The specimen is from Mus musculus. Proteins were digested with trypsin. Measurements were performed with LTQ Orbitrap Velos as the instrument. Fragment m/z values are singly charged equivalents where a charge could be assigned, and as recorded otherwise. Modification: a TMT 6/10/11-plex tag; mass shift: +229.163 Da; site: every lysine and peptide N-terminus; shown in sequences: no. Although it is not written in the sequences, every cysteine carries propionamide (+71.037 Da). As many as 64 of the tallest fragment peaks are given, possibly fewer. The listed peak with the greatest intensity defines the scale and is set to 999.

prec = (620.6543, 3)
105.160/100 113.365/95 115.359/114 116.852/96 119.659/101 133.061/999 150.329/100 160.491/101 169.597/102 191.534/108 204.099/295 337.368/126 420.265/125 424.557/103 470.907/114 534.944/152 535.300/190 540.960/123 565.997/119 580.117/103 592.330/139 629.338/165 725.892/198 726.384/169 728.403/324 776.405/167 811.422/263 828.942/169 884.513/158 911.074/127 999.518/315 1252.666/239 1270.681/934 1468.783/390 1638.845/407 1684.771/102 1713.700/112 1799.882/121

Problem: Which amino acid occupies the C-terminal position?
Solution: Asparagine (N)

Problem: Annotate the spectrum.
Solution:
y1: 133.061
y2: 204.099
b3 2+: 420.265
b5 2+: 535.300
b6 2+: 592.330
b7: 1270.681
b9: 1468.783
b11 2+: 828.942
b7-H2O: 1252.666
b9-H2O 2+: 725.892
b9-NH3 2+: 726.384
b10-H2O 2+: 776.405
b11-H2O: 1638.845

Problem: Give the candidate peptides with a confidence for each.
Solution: HKDTENSPTTSAN, 0.99

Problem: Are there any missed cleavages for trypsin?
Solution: The chain stayed uncut after K2, which makes 1.